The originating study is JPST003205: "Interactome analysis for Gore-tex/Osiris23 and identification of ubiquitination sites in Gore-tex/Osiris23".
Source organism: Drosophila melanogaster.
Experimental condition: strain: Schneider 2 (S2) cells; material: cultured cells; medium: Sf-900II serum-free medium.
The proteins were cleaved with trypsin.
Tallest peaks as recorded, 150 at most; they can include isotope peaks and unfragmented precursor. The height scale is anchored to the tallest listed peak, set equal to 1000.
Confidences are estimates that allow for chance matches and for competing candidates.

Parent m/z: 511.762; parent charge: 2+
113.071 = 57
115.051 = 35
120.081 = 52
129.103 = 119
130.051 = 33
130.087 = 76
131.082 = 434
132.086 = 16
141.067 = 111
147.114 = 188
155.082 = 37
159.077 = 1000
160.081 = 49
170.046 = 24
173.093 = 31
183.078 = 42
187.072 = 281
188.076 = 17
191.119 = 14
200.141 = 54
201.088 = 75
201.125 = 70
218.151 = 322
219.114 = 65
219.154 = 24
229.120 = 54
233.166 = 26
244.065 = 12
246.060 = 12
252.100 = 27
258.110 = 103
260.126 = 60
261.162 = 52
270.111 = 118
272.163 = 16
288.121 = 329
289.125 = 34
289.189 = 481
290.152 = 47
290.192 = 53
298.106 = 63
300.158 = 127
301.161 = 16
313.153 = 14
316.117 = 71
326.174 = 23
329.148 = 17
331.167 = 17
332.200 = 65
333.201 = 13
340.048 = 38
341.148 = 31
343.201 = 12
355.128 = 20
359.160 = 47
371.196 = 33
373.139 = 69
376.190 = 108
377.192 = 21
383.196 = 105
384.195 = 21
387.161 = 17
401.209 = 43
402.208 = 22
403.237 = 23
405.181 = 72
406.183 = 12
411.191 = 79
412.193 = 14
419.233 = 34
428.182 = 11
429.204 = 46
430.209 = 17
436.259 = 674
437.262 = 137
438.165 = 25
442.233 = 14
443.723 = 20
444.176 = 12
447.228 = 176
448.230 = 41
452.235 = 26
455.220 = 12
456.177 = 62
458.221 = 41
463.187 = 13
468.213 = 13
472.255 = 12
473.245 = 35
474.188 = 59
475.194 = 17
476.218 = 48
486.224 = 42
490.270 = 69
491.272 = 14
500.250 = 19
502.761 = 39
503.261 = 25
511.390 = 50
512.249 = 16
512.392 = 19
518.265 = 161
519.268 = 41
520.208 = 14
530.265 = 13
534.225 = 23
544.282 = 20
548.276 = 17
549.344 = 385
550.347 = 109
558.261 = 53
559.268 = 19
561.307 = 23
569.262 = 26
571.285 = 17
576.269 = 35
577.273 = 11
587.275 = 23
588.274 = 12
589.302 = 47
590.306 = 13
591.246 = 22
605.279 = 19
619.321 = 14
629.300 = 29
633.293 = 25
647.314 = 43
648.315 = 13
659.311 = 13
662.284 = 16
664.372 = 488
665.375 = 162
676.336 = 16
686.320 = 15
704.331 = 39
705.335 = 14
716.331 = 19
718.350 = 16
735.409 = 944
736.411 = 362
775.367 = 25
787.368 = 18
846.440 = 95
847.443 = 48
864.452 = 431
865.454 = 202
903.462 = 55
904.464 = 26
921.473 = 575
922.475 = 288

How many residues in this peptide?
Number of residues: 10.

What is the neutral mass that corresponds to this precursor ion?
Mass (neutral) 1021.509 Da, computed as (m/z − 1.00728) × 2.

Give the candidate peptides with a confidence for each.
TGEADIFAAK (prob. 99%)

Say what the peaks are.
159.08 (b2) | 735.41 (y7) | 436.26 (y4) | 921.47 (y9) | 664.37 (y6) | 289.19 (y3) | 131.08 (a2) | 864.45 (y8) | 549.34 (y5) | 736.41 (y7 M+1) | 288.12 (b3) | 218.15 (y2) | 922.48 (y9 M+1) | 187.07 (internal GE) | 865.45 (y8 M+1) | 147.11 (y1) | 447.23 (internal ADIF) | 665.38 (y6 M+1) | 437.26 (y4 M+1) | 300.16 (internal ADI) | 129.10 (y1-H2O) | 270.11 (b3-H2O) | 141.07 (b2-H2O) | 550.35 (y5 M+1) | 376.19 (internal DIF) | 258.11 (internal GEA) | 846.44 (y8-H2O) | 130.09 (y1-NH3) | 201.09 (internal EA) | 316.12 (internal EAD) | 201.13 (y2-NH3) | 373.14 (internal GEAD) | 332.20 (internal IFA) | 219.11 (internal FA) | 298.11 (internal EAD-H2O) | 456.18 (b5-H2O) | 260.13 (a3) | 474.19 (b5) | 903.46 (y9-H2O) | 229.12 (internal DI) | 200.14 (y2-H2O) | 290.19 (y3 M+1) | 261.16 (internal IF) | 120.08 (immonium F) | 160.08 (b2 M+1) | 847.44 (y8-H2O M+1) | 359.16 (b4) | 290.15 (internal FAA) | 429.20 (internal EADI) | 183.08 (internal EA-H2O) | 448.23 (internal ADIF M+1) | 502.76 (precursor-H2O^2) | 289.13 (b3 M+1) | 419.23 (y4-NH3) | 173.09 (internal EA-CO) | 341.15 (b4-H2O) | 452.24 (y9-H2O^2) | 233.17 (internal IF-CO) | 904.46 (y9-H2O M+1) | 569.26 (b6-H2O) | 503.26 (precursor-H2O^2 M+1) | 219.15 (y2 M+1) | 403.24 (internal IFAA) | 587.28 (b6) | 377.19 (internal DIF M+1) | 716.33 (b7-H2O) | 787.37 (b8-H2O) | 430.21 (internal EADI M+1) | 475.19 (b5 M+1) | 188.08 (internal GE M+1) | 301.16 (internal ADI M+1) | 272.16 (y3-NH3) | 132.09 (a2 M+1) | 191.12 (internal FA-CO) | 333.20 (internal IFA M+1) | 588.27 (b6 M+1)

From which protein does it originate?
Large ribosomal subunit protein eL6 (RpL6, Q9V9W3), residues 198 to 207.

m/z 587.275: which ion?
The peak at m/z 587.275 belongs to b6, i.e. the first 6 residues (TGEADI), charge 1+.

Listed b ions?
b2, b3, b4, b5 and b6.